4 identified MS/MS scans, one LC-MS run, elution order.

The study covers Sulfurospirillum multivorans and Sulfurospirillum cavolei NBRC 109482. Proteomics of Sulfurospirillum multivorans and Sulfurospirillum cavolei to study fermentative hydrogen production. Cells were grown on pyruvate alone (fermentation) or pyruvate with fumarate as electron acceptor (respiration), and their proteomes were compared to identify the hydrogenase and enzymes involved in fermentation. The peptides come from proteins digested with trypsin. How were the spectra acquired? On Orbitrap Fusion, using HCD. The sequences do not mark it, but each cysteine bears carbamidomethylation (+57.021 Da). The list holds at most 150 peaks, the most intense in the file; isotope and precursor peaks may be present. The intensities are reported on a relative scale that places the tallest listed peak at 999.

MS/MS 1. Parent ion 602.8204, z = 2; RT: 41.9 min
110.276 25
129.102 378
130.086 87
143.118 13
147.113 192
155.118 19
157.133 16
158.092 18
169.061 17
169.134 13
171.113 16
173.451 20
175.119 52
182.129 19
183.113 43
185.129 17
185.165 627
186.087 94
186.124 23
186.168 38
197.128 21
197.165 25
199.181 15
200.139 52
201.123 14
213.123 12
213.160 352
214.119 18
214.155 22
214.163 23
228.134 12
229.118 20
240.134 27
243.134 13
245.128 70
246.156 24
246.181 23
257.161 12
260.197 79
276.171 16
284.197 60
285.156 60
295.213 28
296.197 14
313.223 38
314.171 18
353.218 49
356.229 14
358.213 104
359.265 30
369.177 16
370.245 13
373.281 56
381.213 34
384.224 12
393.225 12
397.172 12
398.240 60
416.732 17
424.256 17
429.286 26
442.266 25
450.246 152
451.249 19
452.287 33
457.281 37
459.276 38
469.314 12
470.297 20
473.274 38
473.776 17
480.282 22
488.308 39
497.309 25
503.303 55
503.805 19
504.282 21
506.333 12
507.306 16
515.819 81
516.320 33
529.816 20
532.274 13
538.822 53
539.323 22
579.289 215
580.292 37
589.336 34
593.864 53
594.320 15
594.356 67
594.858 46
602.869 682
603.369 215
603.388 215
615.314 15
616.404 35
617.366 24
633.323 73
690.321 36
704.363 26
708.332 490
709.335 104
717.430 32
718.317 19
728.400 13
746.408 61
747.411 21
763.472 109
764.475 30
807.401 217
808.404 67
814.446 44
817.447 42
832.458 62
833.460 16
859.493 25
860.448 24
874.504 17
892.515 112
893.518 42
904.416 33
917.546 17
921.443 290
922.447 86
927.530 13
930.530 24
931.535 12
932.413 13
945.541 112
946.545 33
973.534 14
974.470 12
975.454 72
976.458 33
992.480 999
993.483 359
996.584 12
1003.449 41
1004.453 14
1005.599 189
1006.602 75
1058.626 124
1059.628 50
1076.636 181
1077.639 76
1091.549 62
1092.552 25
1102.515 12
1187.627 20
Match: LVANVEEGFAR [99%]
Organism: Sulfurospirillum multivorans
Neutral mass: 1203.626 Da
Assigned peaks:
- 175.119: y1
- 246.156: y2
- 393.225: y3
- 450.246: y4
- 579.289: y5
- 708.332: y6
- 807.401: y7
- 921.443: y8
- 992.480: y9
- 1091.549: y10
- 213.160: b2
- 284.197: b3
- 398.240: b4
- 497.309: b5
- 158.092: y1-NH3
- 690.321: y6-H2O
- 904.416: y8-NH3
- 974.470: y9-H2O
- 975.454: y9-NH3
- 381.213: b4-NH3
- 480.282: b5-NH3
- 185.165: a2
- 370.245: a4
- 469.314: a5
- 143.118: internal-VA-CO
- 171.113: internal-VA
- 186.087: internal-AN
- 186.124: internal-NV-CO
- 201.123: internal-VE-CO
- 214.119: internal-NV
- 229.118: internal-VE
- 285.156: internal-VAN
- 384.224: internal-VANV
- 186.168: a2 iso1
- 214.163: b2 iso1
- 451.249: y4 iso1
- 580.292: y5 iso1
- 709.335: y6 iso1
- 808.404: y7 iso1
- 922.447: y8 iso1
- 976.458: y9-NH3 iso1
- 993.483: y9 iso1
- 1092.552: y10 iso1
Another precursor seems to contribute: KALEFKDIIK (2+, m/z 602.87): y1 147.113, b2 200.139, y2 260.197, b3 313.223, y3 373.281, b4 442.266, y4 488.308, b5 589.336, y5 616.404, b6 717.430, y6 763.472, b7 832.458, y7 892.515, b8 945.541, y8 1005.599, b9 1058.626, y9 1076.636

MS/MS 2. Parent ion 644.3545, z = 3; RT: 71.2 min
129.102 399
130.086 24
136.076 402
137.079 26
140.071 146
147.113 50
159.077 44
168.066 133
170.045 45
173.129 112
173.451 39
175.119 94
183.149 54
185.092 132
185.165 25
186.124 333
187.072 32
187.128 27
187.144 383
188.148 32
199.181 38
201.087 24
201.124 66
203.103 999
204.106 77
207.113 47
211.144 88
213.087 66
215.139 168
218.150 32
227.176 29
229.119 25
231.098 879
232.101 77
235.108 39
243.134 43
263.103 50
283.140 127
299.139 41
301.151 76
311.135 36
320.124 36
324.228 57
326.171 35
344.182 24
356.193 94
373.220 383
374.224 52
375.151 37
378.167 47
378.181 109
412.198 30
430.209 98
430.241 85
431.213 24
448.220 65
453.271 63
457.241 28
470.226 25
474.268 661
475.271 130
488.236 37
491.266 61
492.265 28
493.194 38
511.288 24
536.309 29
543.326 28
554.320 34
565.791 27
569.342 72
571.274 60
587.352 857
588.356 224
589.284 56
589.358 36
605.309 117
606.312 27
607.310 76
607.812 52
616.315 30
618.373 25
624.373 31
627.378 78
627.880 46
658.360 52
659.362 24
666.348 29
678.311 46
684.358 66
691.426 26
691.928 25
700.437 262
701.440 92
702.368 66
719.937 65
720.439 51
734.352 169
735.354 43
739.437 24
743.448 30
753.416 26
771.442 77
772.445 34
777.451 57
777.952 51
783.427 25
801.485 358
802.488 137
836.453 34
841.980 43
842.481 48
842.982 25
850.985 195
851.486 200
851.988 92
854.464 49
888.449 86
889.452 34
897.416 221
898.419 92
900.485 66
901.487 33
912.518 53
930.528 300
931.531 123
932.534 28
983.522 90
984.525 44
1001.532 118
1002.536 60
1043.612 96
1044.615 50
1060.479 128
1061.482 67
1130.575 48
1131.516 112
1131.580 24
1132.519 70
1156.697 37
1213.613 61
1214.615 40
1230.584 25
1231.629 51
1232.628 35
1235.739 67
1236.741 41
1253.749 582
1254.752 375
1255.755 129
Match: TEFDGKPLIETLLTPTR [99%]
Organism: Sulfurospirillum multivorans
Neutral mass: 1930.042 Da
Assigned peaks:
- 175.119: y1
- 373.220: y3
- 474.268: y4
- 587.352: y5
- 700.437: y6
- 801.485: y7
- 930.528: y8
- 1043.612: y9
- 1156.697: y10
- 1253.749: y11
- 627.378: y11++
- 691.426: y12++
- 719.937: y13++
- 777.451: y14++
- 850.985: y15++
- 231.098: b2
- 378.167: b3
- 493.194: b4
- 678.311: b6
- 888.449: b8
- 1001.532: b9
- 1130.575: b10
- 565.791: b10++
- 1231.629: b11
- 616.315: b11++
- 356.193: y3-NH3
- 457.241: y4-NH3
- 569.342: y5-H2O
- 912.518: y8-H2O
- 1235.739: y11-H2O
- 618.373: y11-H2O++
- 841.980: y15-H2O++
- 213.087: b2-H2O
- 983.522: b9-H2O
- 1213.613: b11-H2O
- 607.310: b11-H2O++
- 203.103: a2
- 183.149: internal-PL-CO
- 186.124: internal-GK
- 187.144: internal-TL-CO
- 199.181: internal-LI-CO
- 211.144: internal-PL
- 215.139: internal-TL
- 227.176: internal-LI
- 235.108: internal-FD-CO
- 243.134: internal-IE
- 263.103: internal-FD
- 301.151: internal-DGK
- 320.124: internal-FDG
- 324.228: internal-PLI
- 326.171: internal-IET-H2O
- 344.182: internal-IET
- 448.220: internal-FDGK
- 453.271: internal-PLIE
- 554.320: internal-PLIET
- 187.128: internal-GK iso1
- 188.148: internal-TL-CO iso1
- 204.106: a2 iso1
- 232.101: b2 iso1
- 374.224: y3 iso1
- 475.271: y4 iso1
- 588.356: y5 iso1
- 589.358: y5 iso2
- 607.812: b11-H2O++ iso1
- 627.880: y11++ iso1
- 691.928: y12++ iso1
- 701.440: y6 iso1
- 720.439: y13++ iso1
- 777.952: y14++ iso1
- 802.488: y7 iso1
- 842.481: y15-H2O++ iso1
- 842.982: y15-H2O++ iso2
- 851.486: y15++ iso1
- 851.988: y15++ iso2
- 889.452: b8 iso1
- 931.531: y8 iso1
- 932.534: y8 iso2
- 984.525: b9-H2O iso1
- 1002.536: b9 iso1
- 1044.615: y9 iso1
- 1131.580: b10 iso1
- 1214.615: b11-H2O iso1
- 1232.628: b11 iso1
- 1236.741: y11-H2O iso1
- 1254.752: y11 iso1
- 1255.755: y11 iso2

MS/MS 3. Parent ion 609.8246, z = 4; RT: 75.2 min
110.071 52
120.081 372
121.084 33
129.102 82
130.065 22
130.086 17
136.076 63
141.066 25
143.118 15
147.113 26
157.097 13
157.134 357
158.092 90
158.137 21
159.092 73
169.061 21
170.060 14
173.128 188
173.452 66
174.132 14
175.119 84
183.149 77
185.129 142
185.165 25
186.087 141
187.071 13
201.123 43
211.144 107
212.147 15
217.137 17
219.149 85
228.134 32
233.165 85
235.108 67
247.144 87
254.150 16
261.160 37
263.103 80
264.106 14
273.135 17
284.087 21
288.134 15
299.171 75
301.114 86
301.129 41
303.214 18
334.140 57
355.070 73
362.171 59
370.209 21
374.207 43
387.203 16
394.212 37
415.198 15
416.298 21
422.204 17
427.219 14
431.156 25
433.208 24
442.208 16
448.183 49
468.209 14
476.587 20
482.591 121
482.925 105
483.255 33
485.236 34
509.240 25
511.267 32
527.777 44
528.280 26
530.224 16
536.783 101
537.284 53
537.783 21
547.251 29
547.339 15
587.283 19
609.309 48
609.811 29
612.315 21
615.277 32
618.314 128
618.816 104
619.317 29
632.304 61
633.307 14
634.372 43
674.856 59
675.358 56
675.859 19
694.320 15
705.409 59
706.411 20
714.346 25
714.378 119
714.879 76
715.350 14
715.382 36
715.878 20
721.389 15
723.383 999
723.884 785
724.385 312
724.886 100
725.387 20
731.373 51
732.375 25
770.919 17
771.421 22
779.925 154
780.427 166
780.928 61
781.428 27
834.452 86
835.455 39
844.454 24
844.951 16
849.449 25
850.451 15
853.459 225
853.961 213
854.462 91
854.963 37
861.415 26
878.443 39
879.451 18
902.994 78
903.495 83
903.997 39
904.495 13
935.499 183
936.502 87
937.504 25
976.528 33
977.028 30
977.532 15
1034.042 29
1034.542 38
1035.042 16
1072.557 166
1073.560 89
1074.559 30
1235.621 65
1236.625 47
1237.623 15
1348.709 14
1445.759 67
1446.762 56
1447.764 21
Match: ALNADFVFLPLYHTEASMIKR [99%]
Organism: Sulfurospirillum multivorans
Neutral mass: 2435.269 Da
Assigned peaks:
- 175.119: y1
- 303.214: y2
- 416.298: y3
- 547.339: y4
- 634.372: y5
- 705.409: y6
- 834.452: y7
- 935.499: y8
- 1072.557: y9
- 536.783: y9++
- 1235.621: y10
- 618.314: y10++
- 1348.709: y11
- 674.856: y11++
- 1445.759: y12
- 723.383: y12++
- 482.591: y12+++
- 779.925: y13++
- 853.459: y14++
- 902.994: y15++
- 976.528: y16++
- 1034.042: y17++
- 185.129: b2
- 299.171: b3
- 370.209: b4
- 485.236: b5
- 632.304: b6
- 731.373: b7
- 878.443: b8
- 158.092: y1-NH3
- 527.777: y9-H2O++
- 714.378: y12-H2O++
- 770.919: y13-H2O++
- 844.454: y14-H2O++
- 468.209: b5-NH3
- 615.277: b6-NH3
- 714.346: b7-NH3
- 861.415: b8-NH3
- 157.134: a2
- 850.451: a8
- 183.149: internal-LP-CO
- 186.087: internal-NA
- 187.071: internal-AD
- 211.144: internal-LP
- 219.149: internal-FV-CO
- 228.134: internal-LN
- 233.165: internal-FL-CO
- 235.108: internal-DF-CO
- 247.144: internal-FV
- 261.160: internal-FL
- 263.103: internal-DF
- 273.135: internal-YH-CO
- 301.114: internal-NAD
- 301.129: internal-YH
- 334.140: internal-ADF
- 362.171: internal-DFV
- 374.207: internal-PLY
- 394.212: internal-FVF
- 433.208: internal-ADFV
- 448.183: internal-NADF
- 509.240: internal-DFVF
- 511.267: internal-PLYH
- 612.315: internal-PLYHT
- 110.071: Imm-H
- 120.081: Imm-F
- 136.076: Imm-Y
- 121.084: Imm-F iso1
- 158.137: a2 iso1
- 212.147: internal-LP iso1
- 264.106: internal-DF iso1
- 482.925: y12+++ iso1
- 483.255: y12+++ iso2
- 528.280: y9-H2O++ iso1
- 537.284: y9++ iso1
- 537.783: y9++ iso2
- 618.816: y10++ iso1
- 619.317: y10++ iso2
- 633.307: b6 iso1
- 675.358: y11++ iso1
- 675.859: y11++ iso2
- 706.411: y6 iso1
- 714.879: y12-H2O++ iso1
- 715.350: b7-NH3 iso1
- 715.382: y12-H2O++ iso2
- 715.878: y12-H2O++ iso3
- 723.884: y12++ iso1
- 724.385: y12++ iso2
- 724.886: y12++ iso3
- 732.375: b7 iso1
- 771.421: y13-H2O++ iso1
- 780.427: y13++ iso1
- 780.928: y13++ iso2
- 781.428: y13++ iso3
- 835.455: y7 iso1
- 844.951: y14-H2O++ iso1
- 853.961: y14++ iso1
- 854.462: y14++ iso2
- 854.963: y14++ iso3
- 879.451: b8 iso1
- 903.495: y15++ iso1
- 903.997: y15++ iso2
- 904.495: y15++ iso3
- 936.502: y8 iso1
- 937.504: y8 iso2
- 977.028: y16++ iso1
- 977.532: y16++ iso2
- 1034.542: y17++ iso1
- 1035.042: y17++ iso2
- 1073.560: y9 iso1
- 1074.559: y9 iso2
- 1236.625: y10 iso1
- 1237.623: y10 iso2
- 1446.762: y12 iso1
- 1447.764: y12 iso2

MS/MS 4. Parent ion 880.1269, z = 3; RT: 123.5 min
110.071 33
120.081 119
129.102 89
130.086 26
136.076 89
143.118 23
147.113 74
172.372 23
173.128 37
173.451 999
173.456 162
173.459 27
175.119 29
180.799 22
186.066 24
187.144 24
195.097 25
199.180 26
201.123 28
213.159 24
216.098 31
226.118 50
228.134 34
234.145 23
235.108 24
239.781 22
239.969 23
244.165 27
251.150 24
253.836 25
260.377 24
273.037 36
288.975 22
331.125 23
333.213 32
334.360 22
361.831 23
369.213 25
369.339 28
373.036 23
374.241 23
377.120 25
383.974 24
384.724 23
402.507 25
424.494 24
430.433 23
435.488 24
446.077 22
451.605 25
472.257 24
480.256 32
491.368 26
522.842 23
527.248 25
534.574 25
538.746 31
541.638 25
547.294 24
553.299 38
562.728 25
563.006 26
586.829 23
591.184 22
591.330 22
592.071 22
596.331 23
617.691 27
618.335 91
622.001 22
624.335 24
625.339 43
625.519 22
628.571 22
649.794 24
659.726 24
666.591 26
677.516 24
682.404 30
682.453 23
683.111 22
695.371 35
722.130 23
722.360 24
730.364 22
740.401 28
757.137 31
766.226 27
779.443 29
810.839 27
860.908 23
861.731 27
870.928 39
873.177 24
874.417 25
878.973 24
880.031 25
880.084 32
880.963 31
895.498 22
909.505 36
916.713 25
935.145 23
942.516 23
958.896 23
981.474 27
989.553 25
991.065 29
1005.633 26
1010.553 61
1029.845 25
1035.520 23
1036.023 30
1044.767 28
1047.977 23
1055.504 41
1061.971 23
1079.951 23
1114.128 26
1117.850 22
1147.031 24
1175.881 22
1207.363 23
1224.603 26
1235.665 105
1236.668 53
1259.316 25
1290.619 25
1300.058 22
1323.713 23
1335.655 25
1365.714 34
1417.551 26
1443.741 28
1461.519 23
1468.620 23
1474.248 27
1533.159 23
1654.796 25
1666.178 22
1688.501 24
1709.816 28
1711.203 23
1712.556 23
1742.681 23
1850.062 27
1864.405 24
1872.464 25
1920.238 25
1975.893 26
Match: ESFEGALLLNTDLPQTTLAAGYVSK [90%]
Organism: Sulfurospirillum multivorans
Neutral mass: 2637.359 Da
Assigned peaks:
- 147.113: y1
- 234.145: y2
- 333.213: y3
- 553.299: y5
- 624.335: y6
- 695.371: y7
- 909.505: y9
- 1010.553: y10
- 1235.665: y12
- 618.335: y12++
- 1290.619: b12
- 129.102: y1-H2O
- 130.086: y1-NH3
- 120.081: Imm-F
- 136.076: Imm-Y
- 1236.668: y12 iso1